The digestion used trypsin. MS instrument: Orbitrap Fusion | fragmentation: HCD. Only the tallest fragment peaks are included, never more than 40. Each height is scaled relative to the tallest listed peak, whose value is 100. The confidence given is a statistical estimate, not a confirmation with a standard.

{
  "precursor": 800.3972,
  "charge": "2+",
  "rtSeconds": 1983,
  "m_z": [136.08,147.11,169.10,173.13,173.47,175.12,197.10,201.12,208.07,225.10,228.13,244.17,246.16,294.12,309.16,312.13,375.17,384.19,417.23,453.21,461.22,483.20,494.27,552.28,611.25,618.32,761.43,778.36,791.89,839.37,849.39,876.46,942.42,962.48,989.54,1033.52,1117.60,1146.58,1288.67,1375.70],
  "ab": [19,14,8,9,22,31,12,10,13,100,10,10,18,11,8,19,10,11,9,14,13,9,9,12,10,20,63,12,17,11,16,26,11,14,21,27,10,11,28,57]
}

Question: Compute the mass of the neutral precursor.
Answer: 1598.780 Da, found by subtracting 1.00728 from the m/z and multiplying the difference by 2.

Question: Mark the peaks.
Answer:
y1 +R: 175.12
y4 +TAF: 494.27
y7 +GPI: 761.43
y8 +D: 876.46
y9 +L: 989.54
y10 +Q: 1117.60
y12 +GN: 1288.67
y13 +S: 1375.70
b2 +SH: 225.10
b3 +S: 312.13
b5 +GN: 483.20
b6 +Q: 611.25
b8 +LD: 839.37
b3-H2O: 294.12
a2: 197.10
p-NH3++: 791.89

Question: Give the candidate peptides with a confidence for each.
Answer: SHSGNQLDGPITAFR 99%

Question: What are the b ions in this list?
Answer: b2, b3, b5, b6 and b8.

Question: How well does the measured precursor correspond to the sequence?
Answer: Calculated m/z: 800.3973; error: -0.2 ppm.